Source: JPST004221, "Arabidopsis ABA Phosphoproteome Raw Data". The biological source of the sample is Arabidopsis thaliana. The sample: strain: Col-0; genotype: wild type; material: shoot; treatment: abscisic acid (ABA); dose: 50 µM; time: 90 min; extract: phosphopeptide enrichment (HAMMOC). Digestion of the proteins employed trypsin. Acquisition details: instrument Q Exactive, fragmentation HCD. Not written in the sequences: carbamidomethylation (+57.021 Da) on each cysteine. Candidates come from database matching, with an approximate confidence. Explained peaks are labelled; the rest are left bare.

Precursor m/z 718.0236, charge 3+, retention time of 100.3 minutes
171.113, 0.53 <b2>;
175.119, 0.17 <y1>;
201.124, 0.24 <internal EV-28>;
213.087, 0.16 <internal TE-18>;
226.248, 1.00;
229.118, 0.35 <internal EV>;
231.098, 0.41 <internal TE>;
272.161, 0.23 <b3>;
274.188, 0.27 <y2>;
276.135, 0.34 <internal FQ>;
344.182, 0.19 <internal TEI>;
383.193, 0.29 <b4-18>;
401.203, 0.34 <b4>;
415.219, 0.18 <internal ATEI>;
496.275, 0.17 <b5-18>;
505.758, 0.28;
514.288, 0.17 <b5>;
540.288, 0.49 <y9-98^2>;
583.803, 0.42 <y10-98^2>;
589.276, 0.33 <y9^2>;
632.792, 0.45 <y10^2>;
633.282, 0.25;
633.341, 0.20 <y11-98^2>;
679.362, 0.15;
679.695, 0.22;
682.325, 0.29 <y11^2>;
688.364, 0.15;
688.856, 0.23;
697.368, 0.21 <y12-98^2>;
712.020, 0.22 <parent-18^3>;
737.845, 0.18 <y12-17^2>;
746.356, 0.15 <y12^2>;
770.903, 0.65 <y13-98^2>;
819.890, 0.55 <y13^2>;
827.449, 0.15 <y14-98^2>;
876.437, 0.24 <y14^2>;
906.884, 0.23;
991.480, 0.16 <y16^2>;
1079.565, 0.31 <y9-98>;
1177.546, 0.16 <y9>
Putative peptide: VATEIFQVSPS[Phospho]LHM[Oxidation]IEVR
ID confidence: 99%
Modified residues: phosphorylation on S11 and oxidation on M14; Elemental formula: C92H151N24O31PS; Calculated mass: 2151.0435 Da; Precursor mass error: +2.5 ppm; Share of listed intensity explained: 79%; Backbone bonds with an ion: 10 of 17; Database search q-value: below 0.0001; Precursor neutral mass: 2151.049 Da; Order not fixed by the main ion series: V1-A2, P10-E16